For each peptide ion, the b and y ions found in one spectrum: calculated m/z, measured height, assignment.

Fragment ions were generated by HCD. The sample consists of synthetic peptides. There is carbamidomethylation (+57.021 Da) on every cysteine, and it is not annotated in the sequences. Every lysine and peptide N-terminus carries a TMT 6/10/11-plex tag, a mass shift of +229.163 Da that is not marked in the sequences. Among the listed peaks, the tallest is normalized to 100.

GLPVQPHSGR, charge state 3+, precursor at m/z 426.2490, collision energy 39
175.119 15 y1
228.619 8 y4 2+
232.140 3 y2
277.146 5 y5 2+
287.192 9 b1
319.172 14 y3
400.276 100 b2
456.231 13 y4
497.328 8 b3
553.284 40 y5
596.397 20 b4
681.343 3 y6
724.456 3 b5

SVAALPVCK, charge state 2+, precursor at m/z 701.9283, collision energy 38
317.202 28 b1
366.717 2 y4 2+
376.276 21 y1
416.271 27 b2
487.308 42 b3
536.306 30 y2
558.345 84 b4
635.375 5 y3
671.429 52 b5
732.428 100 y4
768.482 2 b6
845.512 15 y5
867.550 6 b7
916.549 11 y6
987.586 10 y7
1027.581 1 b8
1086.654 4 y8

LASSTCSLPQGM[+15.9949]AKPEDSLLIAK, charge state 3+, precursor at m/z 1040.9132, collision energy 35
343.254 55 b1
376.276 76 y1
414.291 31 b2
447.313 65 y2
501.323 24 b3
560.397 29 y3
588.355 10 b4
673.481 20 y4
689.403 16 b5
822.011 18 y11 2+
849.434 18 b6
873.597 63 y6
936.466 57 b7
954.010 27 b14 2+
988.624 8 y7
1036.595 29 y15 2+
1049.550 78 b8
1124.571 16 b17 2+
1214.719 100 y9
1274.661 16 b10
1331.683 10 b11

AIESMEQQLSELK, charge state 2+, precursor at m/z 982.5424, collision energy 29
301.207 81 b1
376.276 100 y1
414.291 60 b2
489.360 75 y2
543.334 81 b3
618.402 33 y3
630.366 43 b4
705.434 77 y4
761.406 38 b5
818.518 49 y5
832.442 1 y12 2+
890.449 59 b6
946.577 34 y6
1018.508 46 b7
1074.636 35 y7
1146.566 57 b8
1203.678 30 y8
1259.650 42 b9
1334.719 20 y9
1346.682 18 b10
1421.751 46 y10
1475.725 33 b11
1550.793 29 y11
1588.809 24 b12
1663.877 21 y12

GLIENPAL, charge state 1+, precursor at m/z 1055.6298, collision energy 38
203.139 2 y2
287.192 39 b1
300.192 7 y3
400.276 100 b2
513.360 51 b3
642.402 62 b4
756.445 50 b5
853.498 6 b6
924.535 4 b7

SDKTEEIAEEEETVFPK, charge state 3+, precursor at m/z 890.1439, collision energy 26
237.168 5 y2 2+
310.702 2 y3 2+
317.202 3 b1
376.276 21 y1
432.229 9 b2
445.771 3 b4 2+
473.328 100 y2
510.292 6 b5 2+
574.814 35 b6 2+
620.397 55 y3
631.356 26 b7 2+
666.874 30 b8 2+
719.465 15 y4
731.396 36 b9 2+
795.917 37 b10 2+
820.513 16 y5
860.438 37 b11 2+
924.959 46 b12 2+
949.556 11 y6
975.483 35 b13 2+
1019.577 2 b5
1025.017 14 b14 2+
1078.598 9 y7
1098.552 10 b15 2+
1119.101 3 y15 2+
1148.620 7 b6
1207.641 6 y8
1261.704 5 b7
1332.741 4 b8
1336.683 4 y9
1407.720 4 y10
1461.784 3 b9
1590.826 2 b10
1649.847 1 y12

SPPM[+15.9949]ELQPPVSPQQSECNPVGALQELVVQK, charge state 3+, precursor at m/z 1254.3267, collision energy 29
317.202 9 b1
376.276 20 y1
504.334 27 y2
603.403 29 y3
658.343 1 b4
702.471 15 y4
755.464 10 y12 2+
787.386 5 b5
815.555 10 y5
900.470 13 b6
944.598 11 y6
1000.538 8 y16 2+
1028.528 100 b7
1064.567 17 y17 2+
1072.656 17 y7
1125.581 3 b8
1185.740 15 y8
1220.639 3 y20 2+
1222.634 5 b9
1256.778 8 y9
1313.799 27 y10
1321.702 21 b10
1367.226 28 y23 2+
1408.734 14 b11
1412.867 2 y11
1509.920 20 y12
1623.963 3 y13
1633.846 2 b13
1761.904 3 b14
1783.994 3 y14

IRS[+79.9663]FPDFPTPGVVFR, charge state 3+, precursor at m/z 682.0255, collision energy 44
175.119 64 y1
250.181 47 b2 2+
322.187 10 y2
333.681 24 b3 2+
337.703 7 y6 2+
343.254 32 b1
421.256 12 y3
499.355 20 b2
513.255 37 b6 2+
520.324 8 y4
577.346 31 y5
586.789 7 b7 2+
674.398 100 y6
775.446 11 y7
872.499 43 y8
1019.567 35 y9
1231.647 5 y11

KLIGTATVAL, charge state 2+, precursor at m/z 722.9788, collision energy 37
132.102 5 y1
203.139 8 y2
486.336 44 b5 2+
521.855 71 b6 2+
572.379 100 b7 2+
587.428 10 b1
621.913 15 b8 2+
657.431 6 b9 2+
700.512 8 b2
813.596 5 b3
870.618 3 b4
971.665 5 b5
1042.703 6 b6
1143.750 7 b7

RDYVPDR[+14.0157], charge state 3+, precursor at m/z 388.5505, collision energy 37
189.135 100 y1
193.639 18 b1 2+
201.111 9 y3 2+
251.153 79 b2 2+
304.162 13 y2
332.684 19 b3 2+
382.219 11 b4 2+
386.271 2 b1
401.214 91 y3
430.745 3 b5 2+
488.258 13 b6 2+
500.283 9 y4
501.298 7 b2
663.346 15 y5
664.362 10 b3
763.430 3 b4
778.373 6 y6

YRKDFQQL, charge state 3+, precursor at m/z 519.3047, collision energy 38
132.102 35 y1
260.160 15 y2
511.313 100 b4 2+
584.848 43 b5 2+
648.877 50 b6 2+
712.906 28 b7 2+

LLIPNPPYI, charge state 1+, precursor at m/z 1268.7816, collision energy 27
343.254 4 b1
456.338 23 b2
489.271 51 y4
569.422 100 b3
603.314 1 y5
666.475 2 b4
700.366 31 y6
780.518 37 b5
813.451 4 y7
877.571 4 b6
1137.687 5 b8

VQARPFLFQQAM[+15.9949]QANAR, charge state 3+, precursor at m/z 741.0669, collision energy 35
175.119 100 y1
246.156 7 y2
329.239 43 b1
342.721 36 b4 2+
360.199 14 y3
431.236 21 y4
457.297 29 b2
464.782 14 b6 2+
521.324 29 b7 2+
528.334 14 b3
559.295 29 y5
594.858 36 b8 2+
658.887 64 b9 2+
684.435 7 b4
722.917 86 b10 2+
758.435 71 b11 2+
777.367 14 y7
831.953 14 b12 2+
905.426 7 y8
931.501 14 b14 2+
946.981 7 y16 2+
988.522 7 b15 2+
1041.641 7 b7
1180.553 7 y10
1188.709 7 b8
1316.768 7 b9

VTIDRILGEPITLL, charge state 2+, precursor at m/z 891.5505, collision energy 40
132.102 5 y1
245.186 19 y2
329.239 57 b1
346.234 3 y3
430.286 31 b2
520.837 9 b7 2+
543.370 20 b3
549.348 18 b8 2+
556.370 6 y5
613.869 87 b9 2+
658.397 45 b4
662.395 100 b10 2+
718.937 29 b11 2+
727.435 2 y13 2+
769.461 26 b12 2+
814.498 8 b5
826.003 4 b13 2+
927.582 2 b6
1040.667 4 b7
1097.688 6 b8
1124.704 17 y10
1226.731 23 b9
1239.731 2 y11
1323.783 3 b10
1352.815 5 y12
1436.867 2 b11
1453.862 10 y13
1537.915 1 b12